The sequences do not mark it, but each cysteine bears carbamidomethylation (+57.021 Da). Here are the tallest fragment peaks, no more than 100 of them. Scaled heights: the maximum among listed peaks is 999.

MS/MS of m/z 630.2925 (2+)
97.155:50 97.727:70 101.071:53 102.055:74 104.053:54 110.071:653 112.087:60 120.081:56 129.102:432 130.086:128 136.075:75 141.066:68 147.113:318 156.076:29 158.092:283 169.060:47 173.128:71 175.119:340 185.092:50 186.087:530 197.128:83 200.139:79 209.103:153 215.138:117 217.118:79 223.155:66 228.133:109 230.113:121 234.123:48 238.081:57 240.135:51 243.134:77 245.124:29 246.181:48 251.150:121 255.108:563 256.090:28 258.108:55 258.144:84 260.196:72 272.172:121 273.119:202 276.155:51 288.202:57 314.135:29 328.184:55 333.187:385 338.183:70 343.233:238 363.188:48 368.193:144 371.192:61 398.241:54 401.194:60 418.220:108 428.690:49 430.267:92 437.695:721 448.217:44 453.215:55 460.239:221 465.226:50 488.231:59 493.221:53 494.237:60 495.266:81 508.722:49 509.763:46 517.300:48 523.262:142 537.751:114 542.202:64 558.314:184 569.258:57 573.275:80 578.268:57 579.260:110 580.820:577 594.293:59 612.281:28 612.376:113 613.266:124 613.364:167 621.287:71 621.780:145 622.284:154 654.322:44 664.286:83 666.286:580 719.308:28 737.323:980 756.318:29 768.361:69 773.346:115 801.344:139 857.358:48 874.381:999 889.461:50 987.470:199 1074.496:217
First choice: NASIHASMDSAR (0.99)
Modified residues: none
Share of listed intensity explained: 59%
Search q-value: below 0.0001
Taxon: Mus musculus
Observed mass: 1258.570 Da
Fragment ions:
  874.381 y8+
  737.323 y7+
  437.695 y8++
  110.071 immonium H
  666.286 y6+
  255.108 b3-H2O+
  186.087 b2+
  333.187 y3+
  175.119 y1+
  158.092 a2+
  1074.496 y10+
  273.119 b3+
  987.470 y9+
  622.284 prec-NH3++ isotope
  209.103 HA internal
  621.780 prec-NH3++
  368.193 b4-H2O+
  523.262 b5+
  251.150 IH internal
  537.751 y10++
  579.260 y5+
  495.266 a5+
  573.275 y11++
  621.287 prec-H2O++
  338.183 SIH internal
  223.155 IH-CO internal
  112.087 immonium R-NH3
  494.237 y9++
  594.293 b6+
  104.053 immonium M
  428.690 y8-H2O++
  857.358 y8-NH3+
  169.060 b2-NH3+
  448.217 y4+
  245.124 a3+
  256.090 b3-NH3+
  719.308 y7-H2O+

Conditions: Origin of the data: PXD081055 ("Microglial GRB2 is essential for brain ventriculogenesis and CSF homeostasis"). The biological material was derived from Mus musculus. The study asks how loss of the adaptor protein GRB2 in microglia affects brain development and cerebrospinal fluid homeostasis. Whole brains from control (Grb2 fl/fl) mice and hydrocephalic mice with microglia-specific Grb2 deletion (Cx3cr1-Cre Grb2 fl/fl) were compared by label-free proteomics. Conditions of this sample: material: whole brain; genotype: wild type (Grb2 fl/fl control). Peptides were produced with trypsin as the protease. Acquisition details: instrument Q Exactive Plus, fragmentation HCD.